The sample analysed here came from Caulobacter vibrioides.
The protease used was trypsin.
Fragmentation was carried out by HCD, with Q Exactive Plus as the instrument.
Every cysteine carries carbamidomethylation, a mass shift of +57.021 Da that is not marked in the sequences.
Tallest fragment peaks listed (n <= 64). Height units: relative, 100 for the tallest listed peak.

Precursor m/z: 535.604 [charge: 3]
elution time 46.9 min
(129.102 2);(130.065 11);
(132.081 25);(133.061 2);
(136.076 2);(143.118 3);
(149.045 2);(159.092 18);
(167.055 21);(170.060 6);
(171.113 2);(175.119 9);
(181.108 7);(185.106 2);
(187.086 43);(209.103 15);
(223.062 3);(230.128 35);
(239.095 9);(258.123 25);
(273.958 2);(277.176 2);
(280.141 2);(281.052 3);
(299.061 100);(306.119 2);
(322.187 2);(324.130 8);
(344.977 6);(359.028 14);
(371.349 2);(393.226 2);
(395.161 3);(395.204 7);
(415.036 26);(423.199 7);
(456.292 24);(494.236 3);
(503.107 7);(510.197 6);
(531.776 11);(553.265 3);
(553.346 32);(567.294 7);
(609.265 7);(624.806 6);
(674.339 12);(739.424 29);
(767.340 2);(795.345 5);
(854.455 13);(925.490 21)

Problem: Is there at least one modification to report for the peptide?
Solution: Modifications to report: none.

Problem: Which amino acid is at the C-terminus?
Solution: Arginine (R).

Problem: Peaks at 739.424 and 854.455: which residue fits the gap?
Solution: The match is aspartate (D): gap 115.031, residue mass 115.027.

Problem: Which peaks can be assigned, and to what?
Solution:
* 230.128 = a2
* 553.346 = y5
* 739.424 = y6
* 258.123 = b2
* 456.292 = y4
* 925.490 = y8
* 159.092 = Imm-W
* 854.455 = y7
* 674.339 = y12 2+
* 531.776 = y9 2+
* 175.119 = y1
* 324.130 = internal-DAH
* 423.199 = internal-VDAH
* 567.294 = y10 2+
* 624.806 = y11 2+
* 280.141 = internal-AHA
* 277.176 = y5 2+

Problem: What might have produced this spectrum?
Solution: AWVDAHADWPPLAR
How sure: firm, 99%
Lower-ranked matches: none close

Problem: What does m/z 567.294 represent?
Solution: m/z 567.294 is assigned as y10 2+, that is, the last 10 residues (AHADWPPLAR), charge 2+.

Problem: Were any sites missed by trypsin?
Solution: None were missed.